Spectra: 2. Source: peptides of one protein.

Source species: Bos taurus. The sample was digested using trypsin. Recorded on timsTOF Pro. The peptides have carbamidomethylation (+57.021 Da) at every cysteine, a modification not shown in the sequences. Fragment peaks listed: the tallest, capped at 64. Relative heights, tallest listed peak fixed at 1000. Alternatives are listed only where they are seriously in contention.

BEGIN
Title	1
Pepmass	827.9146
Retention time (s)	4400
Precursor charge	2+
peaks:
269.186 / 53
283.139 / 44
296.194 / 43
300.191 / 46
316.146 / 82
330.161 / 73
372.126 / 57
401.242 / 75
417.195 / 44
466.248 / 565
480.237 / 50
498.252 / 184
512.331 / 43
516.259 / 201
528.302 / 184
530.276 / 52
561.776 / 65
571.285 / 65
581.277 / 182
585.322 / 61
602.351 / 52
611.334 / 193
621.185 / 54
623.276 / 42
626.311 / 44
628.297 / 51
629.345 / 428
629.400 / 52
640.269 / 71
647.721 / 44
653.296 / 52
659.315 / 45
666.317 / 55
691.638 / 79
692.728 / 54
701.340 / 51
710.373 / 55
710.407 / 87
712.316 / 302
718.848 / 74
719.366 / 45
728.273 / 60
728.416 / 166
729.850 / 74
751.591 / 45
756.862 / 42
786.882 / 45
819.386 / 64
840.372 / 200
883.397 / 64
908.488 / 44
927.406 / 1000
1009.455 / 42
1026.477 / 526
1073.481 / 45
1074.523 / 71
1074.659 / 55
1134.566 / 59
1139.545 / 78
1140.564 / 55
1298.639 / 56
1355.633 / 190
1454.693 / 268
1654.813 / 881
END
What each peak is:
m/z 466.248: y4
m/z 581.277: y5
m/z 712.316: y6
m/z 840.372: y7
m/z 927.406: y8
m/z 1026.477: y9
m/z 1139.545: y10
m/z 1355.633: y12
m/z 1454.693: y13
m/z 300.191: b3
m/z 401.242: b4
m/z 516.259: b5
m/z 629.345: b6
m/z 728.416: b7
m/z 1009.455: y9-NH3
m/z 561.776: y10-NH3^2
m/z 718.848: y13-H2O^2
m/z 498.252: b5-H2O
m/z 611.334: b6-H2O
m/z 710.407: b7-H2O
m/z 819.386: precursor-NH3^2
m/z 1654.813: precursor
m/z 316.146: internal VTD
m/z 330.161: internal TDL
Candidate: SIVTDLVSQMDPHGR (0.99)

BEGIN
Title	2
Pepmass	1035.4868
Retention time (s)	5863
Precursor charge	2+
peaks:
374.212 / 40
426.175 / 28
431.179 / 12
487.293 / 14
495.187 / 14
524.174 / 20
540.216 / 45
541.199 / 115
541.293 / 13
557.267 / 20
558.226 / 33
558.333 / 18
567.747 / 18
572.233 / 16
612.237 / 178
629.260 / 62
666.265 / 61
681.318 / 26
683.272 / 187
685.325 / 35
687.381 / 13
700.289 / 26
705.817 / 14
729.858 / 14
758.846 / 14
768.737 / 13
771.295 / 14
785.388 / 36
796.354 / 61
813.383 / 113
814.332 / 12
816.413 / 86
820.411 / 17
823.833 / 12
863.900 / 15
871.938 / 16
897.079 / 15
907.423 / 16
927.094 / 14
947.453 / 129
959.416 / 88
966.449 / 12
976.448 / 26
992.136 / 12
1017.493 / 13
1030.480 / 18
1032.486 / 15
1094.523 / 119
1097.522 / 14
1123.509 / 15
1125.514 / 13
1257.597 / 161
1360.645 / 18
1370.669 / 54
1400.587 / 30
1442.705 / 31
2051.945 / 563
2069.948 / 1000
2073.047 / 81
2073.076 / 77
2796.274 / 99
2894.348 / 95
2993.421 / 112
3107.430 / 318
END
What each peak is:
m/z 374.212: y3
m/z 487.293: y4
m/z 558.333: y5
m/z 687.381: y6
m/z 816.413: y7
m/z 947.453: y8
m/z 1094.523: y9
m/z 1257.597: y10
m/z 1370.669: y11
m/z 907.423: y15^2
m/z 558.226: b4
m/z 629.260: b5
m/z 700.289: b6
m/z 813.383: b7
m/z 976.448: b8
m/z 1123.509: b9
m/z 426.175: b3-NH3
m/z 540.216: b4-H2O
m/z 541.199: b4-NH3
m/z 612.237: b5-NH3
m/z 683.272: b6-NH3
m/z 796.354: b7-NH3
m/z 959.416: b8-NH3
m/z 785.388: a7
m/z 2069.948: precursor
Candidate: QQWDAAIYFMEEALQAR (0.99)

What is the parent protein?
Dynamin-like GTPase OPA1, mitochondrial (OPA1, A0A3Q1LJL3).

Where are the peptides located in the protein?
SIVTDLVSQMDPHGR (517-531), QQWDAAIYFMEEALQAR (810-826).

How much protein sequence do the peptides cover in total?
Sequence coverage: 32/1031 residues, 3%.